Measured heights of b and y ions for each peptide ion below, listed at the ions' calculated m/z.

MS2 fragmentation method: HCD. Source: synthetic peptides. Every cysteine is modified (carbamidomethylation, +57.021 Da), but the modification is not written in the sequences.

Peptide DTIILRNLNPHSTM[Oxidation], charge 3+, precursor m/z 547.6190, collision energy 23
166.053 5 y(1)
217.082 24 b(2)
267.101 1 y(2)
294.626 1 y(5)++
330.166 11 b(3)
351.647 1 y(6)++
354.133 1 y(3)
356.721 1 b(6)++
408.189 2 y(7)++
413.743 1 b(7)++
443.250 5 b(4)
470.285 2 b(8)++
491.192 2 y(4)
527.306 2 b(9)++
543.261 10 y(9)++
556.334 1 b(5)
588.245 16 y(5)
599.803 47 y(10)++
656.346 100 y(11)++
702.288 6 y(6)
712.888 74 y(12)++
738.402 1 b(13)++
826.478 3 b(7)
929.415 1 y(8)
939.562 1 b(8)
1053.605 1 b(9)

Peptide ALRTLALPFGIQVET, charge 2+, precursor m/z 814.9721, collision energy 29
120.066 2 y(1)
185.128 1 b(2)
249.108 7 y(2)
341.230 5 b(3)
348.177 6 y(3)
370.245 1 b(7)++
418.771 7 b(8)++
442.277 2 b(4)
476.235 9 y(4)
492.305 3 b(9)++
520.816 31 b(10)++
555.361 7 b(5)
577.358 14 b(11)++
589.319 1 y(5)
626.398 19 b(6)
641.388 11 b(12)++
646.341 1 y(6)
690.922 14 b(13)++
739.482 100 b(7)
755.443 4 b(14)++
793.409 1 y(7)
836.535 2 b(8)
890.462 22 y(8)
983.604 13 b(9)
1003.546 3 y(9)
1040.625 28 b(10)
1074.583 1 y(10)
1153.709 30 b(11)
1281.768 19 b(12)
1380.836 8 b(13)
1444.816 1 y(13)
1509.879 1 b(14)

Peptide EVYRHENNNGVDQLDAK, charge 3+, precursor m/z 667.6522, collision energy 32
147.113 49 y(1)
218.150 98 y(2)
229.118 15 b(2)
333.177 43 y(3)
407.696 15 b(6)++
446.261 11 y(4)
464.717 47 b(7)++
521.739 49 b(8)++
548.283 12 b(4)
574.320 34 y(5)
578.760 48 b(9)++
607.271 92 b(10)++
656.805 16 b(11)++
658.807 54 y(12)++
685.342 17 b(5)
689.346 100 y(6)
714.319 54 b(12)++
778.348 49 b(13)++
788.415 24 y(7)
805.388 25 y(14)++
814.384 13 b(6)
834.890 16 b(14)++
845.436 63 y(8)
886.919 76 y(15)++
892.403 43 b(15)++
928.427 14 b(7)
959.479 33 y(9)
1073.522 13 y(10)

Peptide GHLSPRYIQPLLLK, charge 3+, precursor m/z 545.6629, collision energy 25
147.113 12 y(1)
195.088 53 b(2)
260.197 9 y(2)
292.213 1 y(5)++
308.172 17 b(3)
324.682 1 b(6)++
373.281 2 y(3)
395.204 3 b(4)
406.214 1 b(7)++
462.756 2 b(8)++
486.365 1 y(4)
526.785 17 b(9)++
572.366 1 y(9)++
575.312 8 b(10)++
583.418 5 y(5)
620.892 12 y(10)++
631.854 24 b(11)++
664.408 51 y(11)++
688.396 19 b(12)++
711.476 1 y(6)
720.951 100 y(12)++
744.938 4 b(13)++
789.480 1 y(13)++
824.560 1 y(7)
924.505 1 b(8)
987.624 1 y(8)
1052.564 3 b(9)
1262.700 1 b(11)
1375.784 1 b(12)

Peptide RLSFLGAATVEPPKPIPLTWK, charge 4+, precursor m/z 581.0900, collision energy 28
147.113 8 y(1)
309.192 5 b(5)++
333.192 7 y(2)
337.703 14 b(6)++
357.224 8 b(3)
373.221 17 b(7)++
408.740 10 b(8)++
427.760 9 y(7)++
434.240 4 y(3)
459.264 6 b(9)++
504.293 93 b(4)
588.861 99 y(10)++
617.377 40 b(5)
644.377 54 y(5)
653.382 27 y(11)++
674.398 79 b(6)
702.916 36 y(12)++
745.436 57 b(7)
753.440 100 y(13)++
788.958 83 y(14)++
816.473 30 b(8)
824.477 15 y(15)++
852.988 55 y(16)++
854.513 20 y(7)
917.520 8 b(9)
1145.631 5 b(11)
1176.714 12 y(10)

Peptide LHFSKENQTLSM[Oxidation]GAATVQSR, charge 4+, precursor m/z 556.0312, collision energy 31
175.119 14 y(1)
243.129 5 b(4)++
251.150 36 b(2)
262.151 12 y(2)
295.666 6 y(5)++
331.185 5 y(6)++
390.210 49 y(3)
398.219 7 b(3)
400.212 3 b(10)+++
478.234 3 b(12)+++
485.251 5 b(4)
489.278 50 y(4)
497.242 15 b(13)+++
512.248 4 y(10)++
543.272 19 b(9)++
578.282 7 b(16)+++
590.326 80 y(5)
599.814 16 b(10)++
611.305 4 b(17)+++
619.314 4 y(12)++
643.330 35 b(11)++
661.363 100 y(6)
716.848 5 b(12)++
732.400 21 y(7)
745.359 38 b(13)++
780.877 7 b(14)++
789.421 15 y(8)

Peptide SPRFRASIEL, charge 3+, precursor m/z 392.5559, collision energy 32
132.102 71 y(1)
185.092 2 b(2)
322.685 13 b(5)++
341.193 5 b(3)
358.204 6 b(6)++
401.720 100 b(7)++
458.262 24 b(8)++
522.783 63 b(9)++
802.432 6 b(7)
915.516 3 b(8)

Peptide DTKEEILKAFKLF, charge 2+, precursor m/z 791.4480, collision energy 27
166.086 4 y(1)
217.082 1 b(2)
279.170 9 y(2)
345.177 4 b(3)
407.265 11 y(3)
474.219 10 b(4)
554.334 5 y(4)
603.262 10 b(5)
619.363 1 y(10)++
625.371 8 y(5)
652.366 47 b(11)++
683.411 16 y(11)++
708.909 100 b(12)++
716.346 10 b(6)
733.935 30 y(12)++
753.466 11 y(6)
829.430 9 b(7)
866.550 12 y(7)
957.525 6 b(8)
979.634 5 y(8)
1028.562 6 b(9)
1108.677 7 y(9)
1175.631 9 b(10)
1237.719 8 y(10)
1303.726 3 b(11)

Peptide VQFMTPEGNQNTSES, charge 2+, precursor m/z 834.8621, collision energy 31
106.050 3 y(1)
228.134 100 b(2)
235.092 5 y(2)
322.124 6 y(3)
375.203 62 b(3)
506.243 11 b(4)
607.291 10 b(5)
1062.433 43 y(10)
1163.481 11 y(11)

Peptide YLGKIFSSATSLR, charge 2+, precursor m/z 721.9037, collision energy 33
175.119 7 y(1)
277.155 13 b(2)
334.176 5 b(3)
375.235 2 y(3)
462.271 10 b(4)
476.283 3 y(4)
547.320 3 y(5)
555.319 6 y(10)++
575.355 21 b(5)
583.830 18 y(11)++
634.352 11 y(6)
640.372 6 y(12)++
721.384 48 y(7)
809.456 1 b(7)
868.452 100 y(8)
981.536 73 y(9)
1109.631 3 y(10)
1166.653 28 y(11)
1279.737 1 y(12)